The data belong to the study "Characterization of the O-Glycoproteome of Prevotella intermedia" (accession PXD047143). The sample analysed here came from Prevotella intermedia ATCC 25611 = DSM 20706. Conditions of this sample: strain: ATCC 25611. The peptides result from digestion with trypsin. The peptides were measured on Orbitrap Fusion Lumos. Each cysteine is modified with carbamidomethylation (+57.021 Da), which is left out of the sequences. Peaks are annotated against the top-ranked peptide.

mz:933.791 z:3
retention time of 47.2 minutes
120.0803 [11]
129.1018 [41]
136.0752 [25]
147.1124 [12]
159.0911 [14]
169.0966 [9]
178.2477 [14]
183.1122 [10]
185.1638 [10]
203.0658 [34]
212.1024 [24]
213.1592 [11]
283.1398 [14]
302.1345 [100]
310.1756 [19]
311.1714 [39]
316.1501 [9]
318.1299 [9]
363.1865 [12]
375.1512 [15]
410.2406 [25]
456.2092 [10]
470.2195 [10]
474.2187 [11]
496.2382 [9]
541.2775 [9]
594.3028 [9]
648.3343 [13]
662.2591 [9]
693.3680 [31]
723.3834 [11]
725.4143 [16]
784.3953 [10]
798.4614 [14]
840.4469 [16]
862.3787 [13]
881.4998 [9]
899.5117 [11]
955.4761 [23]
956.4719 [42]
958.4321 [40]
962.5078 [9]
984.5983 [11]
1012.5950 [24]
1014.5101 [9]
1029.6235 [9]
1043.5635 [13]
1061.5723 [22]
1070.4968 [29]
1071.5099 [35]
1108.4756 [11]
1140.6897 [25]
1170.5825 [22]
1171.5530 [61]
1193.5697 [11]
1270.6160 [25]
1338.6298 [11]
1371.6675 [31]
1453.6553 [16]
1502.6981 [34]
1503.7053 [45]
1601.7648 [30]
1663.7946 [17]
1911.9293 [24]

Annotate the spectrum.
147.1124 [y1 +K] | 310.1756 [y2 +Y] | 725.4143 [y6] | 840.4469 [y7 +D] | 955.4761 [y8 +D] | 1070.4968 [y9 +D] | 1171.5530 [y10 +T] | 1270.6160 [y11 +V] | 1371.6675 [y12 +T] | 1502.6981 [y13 +M] | 1601.7648 [y14 +V] | 1911.9293 [y17 +PNV] | 956.4719 [y17^2+] | 203.0658 [b2 +SD] | 302.1345 [b3 +V] | 129.1018 [y1-H2O] | 185.1638 [int. VL-CO] | 212.1024 [int. PN] | 213.1592 [int. VL] | 311.1714 [int. VPN] | 316.1501 [int. TDV] | 318.1299 [int. TTD] | 375.1512 [int. GTTD] | 410.2406 [int. VPNV] | 541.2775 [int. PNVVM] | 136.0752 [imm Y] | 1503.7053 [y13 13C]

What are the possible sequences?
SDVLGTTDVPNVVMTVTDDDSKTVYK (prob. 0.99)
Likely interfering peptide: QLHSQVPATVPANSSIVLPMSFYADK (3+, m/z 934.15): 496.2382 [y4] | 594.3028 [b5] | 693.3680 [b6] | 958.4321 [y8] | 962.5078 [b9] | 1061.5723 [b10] | 1071.5099 [y9] | 1170.5825 [y10]